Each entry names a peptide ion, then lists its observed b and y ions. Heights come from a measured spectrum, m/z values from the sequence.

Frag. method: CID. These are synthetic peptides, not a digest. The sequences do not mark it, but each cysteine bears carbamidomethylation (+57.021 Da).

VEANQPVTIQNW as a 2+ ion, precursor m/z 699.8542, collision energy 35
205.097 3 y1
229.118 1 b2
300.155 2 b3
319.140 9 y2
414.198 4 b4
447.199 20 y3
542.257 69 b5
560.283 22 y4
639.310 2 b6
661.330 62 y5
738.378 54 b7
760.399 2 y6
839.426 26 b8
857.452 100 y7
952.510 32 b9
985.510 5 y8
1080.568 18 b10
1099.553 3 y9
1194.611 13 b11

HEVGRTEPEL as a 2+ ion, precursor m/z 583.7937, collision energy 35
261.145 1 y2
267.109 38 b2
340.677 2 b6(2+)
358.197 27 y3
366.177 7 b3
405.199 6 b7(2+)
423.199 1 b4
453.725 8 b8(2+)
515.264 1 y9(2+)
518.246 68 b9(2+)
680.347 3 b6
801.410 29 y7
809.390 43 b7
900.479 100 y8
1029.521 34 y9
1035.485 2 b9

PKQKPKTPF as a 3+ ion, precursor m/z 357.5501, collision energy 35
166.086 59 y1
226.155 37 b2
241.658 65 b4(2+)
263.139 37 y2
295.171 82 y5(2+)
364.187 4 y3
404.756 31 b7(2+)
423.248 12 y7(2+)
453.282 100 b8(2+)
482.309 20 b4
487.295 49 y8(2+)
492.282 6 y4
589.334 43 y5

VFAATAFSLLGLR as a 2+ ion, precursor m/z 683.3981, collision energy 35
247.144 15 b2
288.203 11 y2
318.181 14 b3
345.224 72 y3
389.218 13 b4
438.769 2 y8(2+)
458.309 46 y4
490.266 13 b5
524.811 3 y10(2+)
560.330 14 y11(2+)
561.303 46 b6
571.393 33 y5
633.864 21 y12(2+)
658.425 60 y6
708.372 20 b7
795.404 7 b8
805.493 100 y7
876.530 53 y8
908.488 18 b9
977.578 48 y9
1021.572 51 b10
1048.615 35 y10
1078.593 17 b11
1119.652 41 y11
1191.677 16 b12

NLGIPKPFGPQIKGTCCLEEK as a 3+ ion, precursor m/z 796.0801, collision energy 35
228.134 1 b2
276.155 1 y2
285.156 7 b3
398.240 2 b4
405.198 1 y3
518.282 1 y4
562.757 2 y9(2+)
575.324 1 b11(2+)
619.299 2 y10(2+)
623.388 1 b6
631.866 3 b12(2+)
678.313 2 y5
683.329 2 y11(2+)
695.914 3 b13(2+)
720.440 10 b7
724.425 3 b14(2+)
731.855 8 y12(2+)
760.366 7 y13(2+)
774.948 10 b15(2+)
838.343 2 y6
882.426 17 y15(2+)
924.530 2 b9
934.979 2 b17(2+)
939.391 2 y7
946.474 3 y16(2+)
991.521 2 b18(2+)
995.000 100 y17(2+)
996.412 12 y8
1021.583 1 b10
1051.542 5 y18(2+)
1056.042 7 b19(2+)
1080.053 19 y19(2+)
1120.564 6 b20(2+)
1124.507 2 y9
1136.595 1 y20(2+)
1262.726 1 b12

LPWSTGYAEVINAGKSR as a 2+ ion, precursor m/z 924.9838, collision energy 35
262.151 1 y2
390.246 2 y3
397.223 6 b3
447.267 11 y4
484.255 6 b4
487.275 1 y9(2+)
518.305 8 y5
522.793 2 y10(2+)
585.303 5 b5
604.325 2 y11(2+)
632.347 41 y6
642.325 4 b6
683.360 9 y13(2+)
726.876 30 y14(2+)
745.432 48 y7
794.412 2 b15(2+)
805.388 6 b7
819.915 38 y15(2+)
844.500 42 y8
868.442 100 y16(2+)
876.425 10 b8
973.543 42 y9
1005.468 10 b9
1044.580 67 y10
1104.536 14 b10
1207.643 28 y11
1217.620 11 b11
1264.664 55 y12
1331.663 4 b12
1365.712 30 y13
1402.700 4 b13
1452.744 31 y14
1587.817 4 b15
1638.823 11 y15
1674.849 2 b16

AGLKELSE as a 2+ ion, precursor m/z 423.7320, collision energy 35
129.066 18 b2
148.060 42 y1
185.626 2 b4(2+)
235.092 64 y2
242.150 51 b3
250.147 1 b5(2+)
303.161 2 y5(2+)
306.689 2 b6(2+)
348.177 6 y3
350.205 14 b7(2+)
359.703 28 y6(2+)
370.245 7 b4
388.213 15 y7(2+)
477.219 8 y4
499.287 7 b5
605.314 32 y5
612.372 83 b6
699.404 100 b7
718.398 18 y6
775.420 8 y7

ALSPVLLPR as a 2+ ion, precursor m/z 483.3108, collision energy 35
175.119 3 y1
185.128 12 b2
272.172 32 y2
299.208 1 y5(2+)
369.213 7 b4
385.256 14 y3
391.250 100 y7(2+)
468.282 29 b5
498.340 7 y4
581.366 10 b6
597.408 3 y5
694.450 47 b7
781.493 33 y7

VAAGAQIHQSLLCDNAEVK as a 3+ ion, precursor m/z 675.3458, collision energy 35
246.181 1 y2
370.208 1 b5
418.184 3 y7(2+)
474.726 7 y8(2+)
482.254 2 b10(2+)
498.267 1 b6
531.268 1 y9(2+)
538.796 8 b11(2+)
560.304 5 y5
595.338 5 b12(2+)
611.351 2 b7
707.343 3 y12(2+)
732.867 2 b14(2+)
763.885 3 y13(2+)
825.407 2 b16(2+)
827.914 7 y14(2+)
835.361 18 y7
863.433 8 y15(2+)
889.928 6 b17(2+)
891.944 29 y16(2+)
927.462 100 y17(2+)
939.462 6 b18(2+)
948.445 11 y8
963.501 18 b10
1061.530 1 y9
1076.585 3 b11
1189.669 1 b12

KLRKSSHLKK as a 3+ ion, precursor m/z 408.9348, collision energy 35
147.113 11 y1
306.695 3 y5(2+)
388.292 6 y3
398.287 28 b3
419.256 8 b7(2+)
475.798 22 b8(2+)
526.382 3 b4
539.846 100 b9(2+)
548.851 47 y9(2+)

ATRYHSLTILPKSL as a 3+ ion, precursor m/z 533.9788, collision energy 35
173.092 3 b2
219.134 10 y2
315.161 8 b5(2+)
347.229 3 y3
358.677 30 b6(2+)
386.252 3 y7(2+)
415.219 50 b7(2+)
442.794 3 y8(2+)
444.282 46 y4
465.743 44 b8(2+)
486.310 4 y9(2+)
492.257 2 b4
522.285 100 b9(2+)
557.366 26 y5
578.827 30 b10(2+)
627.354 7 b11(2+)
629.315 15 b5
636.372 2 y11(2+)
670.450 21 y6
691.401 12 b12(2+)
714.422 2 y12(2+)
716.347 6 b6
734.917 6 b13(2+)
771.497 35 y7
829.432 4 b7
884.582 5 y8
971.614 2 y9
1043.563 3 b9
1156.647 12 b10